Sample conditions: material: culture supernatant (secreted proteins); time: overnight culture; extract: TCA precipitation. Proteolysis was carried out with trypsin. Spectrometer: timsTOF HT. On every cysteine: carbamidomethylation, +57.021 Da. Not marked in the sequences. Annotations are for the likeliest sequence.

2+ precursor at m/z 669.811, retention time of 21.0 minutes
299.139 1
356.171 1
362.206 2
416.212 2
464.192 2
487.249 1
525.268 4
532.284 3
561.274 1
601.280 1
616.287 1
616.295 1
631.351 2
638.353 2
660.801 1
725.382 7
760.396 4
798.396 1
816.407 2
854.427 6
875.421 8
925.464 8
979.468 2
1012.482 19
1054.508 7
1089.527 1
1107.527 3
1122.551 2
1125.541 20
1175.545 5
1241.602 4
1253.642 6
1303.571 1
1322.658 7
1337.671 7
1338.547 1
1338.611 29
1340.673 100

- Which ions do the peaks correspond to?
  299.139 is a(2)+, 464.192 is b(3)+, 532.284 is y(5)+, 631.351 is y(6)+, 660.801 is parent-H2O++, 760.396 is y(7)+, 875.421 is y(8)+, 1012.482 is y(9)+, 1175.545 is y(10)+, 1338.611 is parent+

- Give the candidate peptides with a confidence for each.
  YYHDEVGVNSR, very high